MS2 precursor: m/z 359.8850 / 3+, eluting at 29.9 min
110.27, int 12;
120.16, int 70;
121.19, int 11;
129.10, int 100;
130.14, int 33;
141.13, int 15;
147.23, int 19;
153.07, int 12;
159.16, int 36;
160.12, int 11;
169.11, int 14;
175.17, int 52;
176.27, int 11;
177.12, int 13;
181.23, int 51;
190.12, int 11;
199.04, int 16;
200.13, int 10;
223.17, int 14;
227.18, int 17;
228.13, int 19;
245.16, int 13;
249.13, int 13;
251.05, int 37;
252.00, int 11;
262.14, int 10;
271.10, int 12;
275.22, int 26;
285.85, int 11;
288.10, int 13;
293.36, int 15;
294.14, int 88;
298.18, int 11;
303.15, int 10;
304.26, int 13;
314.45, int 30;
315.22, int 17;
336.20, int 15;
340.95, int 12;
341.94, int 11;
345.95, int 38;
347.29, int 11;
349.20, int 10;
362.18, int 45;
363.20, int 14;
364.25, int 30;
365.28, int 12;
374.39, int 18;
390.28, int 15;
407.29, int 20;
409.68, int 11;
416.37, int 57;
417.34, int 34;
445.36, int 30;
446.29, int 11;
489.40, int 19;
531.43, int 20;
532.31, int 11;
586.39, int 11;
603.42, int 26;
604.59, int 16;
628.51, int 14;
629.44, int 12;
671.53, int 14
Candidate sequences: {"(+43.01)-HLIPEAVKK": "more likely than not, 75%"}
What each peak is: 147.23 = y1 | 275.22 = y2 | 374.39 = y3 | 445.36 = y4 | 223.17 = y4++ | 671.53 = y6 | 336.20 = y6++ | 181.23 = b1 | 294.14 = b2 | 407.29 = b3 | 129.10 = y1-H2O | 153.07 = a1 | 110.27 = Imm-H | 446.29 = y4 isotope

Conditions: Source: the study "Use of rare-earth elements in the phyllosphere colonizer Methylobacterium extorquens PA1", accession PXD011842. The sample is from Methylorubrum extorquens PA1. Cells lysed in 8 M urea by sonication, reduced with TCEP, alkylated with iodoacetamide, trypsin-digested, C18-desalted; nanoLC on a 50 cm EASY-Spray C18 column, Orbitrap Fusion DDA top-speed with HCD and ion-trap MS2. Experimental condition: strain: PA1; material: bacterial cells. Digestion: trypsin. Run on Orbitrap Fusion, fragmented with HCD. Fragments were measured at unit resolution, so match them within 0.5 m/z.